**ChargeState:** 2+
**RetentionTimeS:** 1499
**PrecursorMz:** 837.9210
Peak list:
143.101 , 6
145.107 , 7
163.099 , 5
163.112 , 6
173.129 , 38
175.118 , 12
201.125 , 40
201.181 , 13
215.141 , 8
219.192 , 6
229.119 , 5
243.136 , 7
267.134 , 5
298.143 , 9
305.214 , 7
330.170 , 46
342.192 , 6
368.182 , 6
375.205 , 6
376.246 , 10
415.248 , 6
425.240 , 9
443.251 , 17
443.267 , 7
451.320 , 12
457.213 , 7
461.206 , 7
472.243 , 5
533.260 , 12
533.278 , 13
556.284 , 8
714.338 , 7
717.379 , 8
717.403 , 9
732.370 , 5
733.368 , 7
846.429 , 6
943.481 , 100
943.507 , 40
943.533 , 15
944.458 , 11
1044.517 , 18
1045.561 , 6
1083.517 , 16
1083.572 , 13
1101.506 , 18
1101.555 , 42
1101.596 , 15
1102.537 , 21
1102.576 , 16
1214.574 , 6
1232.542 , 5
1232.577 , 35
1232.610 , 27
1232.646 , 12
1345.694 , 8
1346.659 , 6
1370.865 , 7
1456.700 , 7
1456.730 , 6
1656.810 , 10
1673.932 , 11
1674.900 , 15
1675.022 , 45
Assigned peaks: {"y1 +R": 175.118, "y3 +AE": 375.205, "y5 +SA": 533.260, "y7 +AI": 717.379, "y8 +E": 846.429, "y9 +P": 943.481, "y9++": 472.243, "y10 +T": 1044.517, "y11 +G": 1101.555, "y12 +M": 1232.610, "y13 +L": 1345.694, "b2 +TV": 201.125, "b3 +E": 330.170, "b4 +L": 443.251, "b7 +MGT": 732.370, "y12-H2O": 1214.574, "y14-H2O": 1456.700, "b4-H2O": 425.240, "b5-H2O": 556.284, "b7-H2O": 714.338, "a2": 173.129, "int(EL-CO)": 215.141, "int(VE)": 229.119, "int(EL)": 243.136}
Potential peptides:
#1 TVELMGTPEAISAAER: confident
Monoisotopic mass: 1673.8294 Da | Precursor error: -1.2 ppm | Matched intensity: 49% | Order taken from the database: T1-V2, A10-I11, S12-A13, A14-E15

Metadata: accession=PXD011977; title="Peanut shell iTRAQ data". Sample origin: Arachis hypogaea. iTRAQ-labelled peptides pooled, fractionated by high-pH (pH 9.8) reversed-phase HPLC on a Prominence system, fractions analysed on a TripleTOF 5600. For digestion, trypsin was used. Instrument for these spectra: TripleTOF 5600.